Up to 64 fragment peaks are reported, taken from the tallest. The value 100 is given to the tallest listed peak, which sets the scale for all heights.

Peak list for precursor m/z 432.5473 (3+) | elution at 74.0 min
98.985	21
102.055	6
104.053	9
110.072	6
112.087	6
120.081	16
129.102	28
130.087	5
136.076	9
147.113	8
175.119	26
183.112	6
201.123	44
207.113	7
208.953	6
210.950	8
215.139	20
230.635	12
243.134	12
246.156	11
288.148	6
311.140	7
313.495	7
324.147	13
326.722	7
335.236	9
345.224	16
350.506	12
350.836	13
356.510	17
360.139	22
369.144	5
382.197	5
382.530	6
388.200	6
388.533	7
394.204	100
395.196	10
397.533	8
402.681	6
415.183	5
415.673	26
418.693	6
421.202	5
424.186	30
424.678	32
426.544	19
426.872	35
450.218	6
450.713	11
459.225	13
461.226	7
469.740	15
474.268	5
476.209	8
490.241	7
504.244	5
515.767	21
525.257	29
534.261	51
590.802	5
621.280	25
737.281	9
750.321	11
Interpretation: DLENLKAEVAR plus a calcium ion in place of two protons (+37.947 Da), site not determined (confidence 90%)
Peaks accounted for: 102.06 imm. E; 112.09 imm. R-NH3; 175.12 y1; 201.12 a2; 246.16 y2; 345.22 y3; 356.51 y9³⁺; 394.20 y10³⁺; 402.68 b7-H2O²⁺; 426.54 prec-H2O³⁺; 426.87 prec-NH3³⁺; 474.27 y4; 476.21 b8²⁺; 525.26 y9-H2O²⁺; 534.26 y9²⁺; 590.80 y10²⁺

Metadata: Species listed for the study: Homo sapiens and Mus musculus. Protease for the digest: trypsin. For these measurements the instrument was Q Exactive.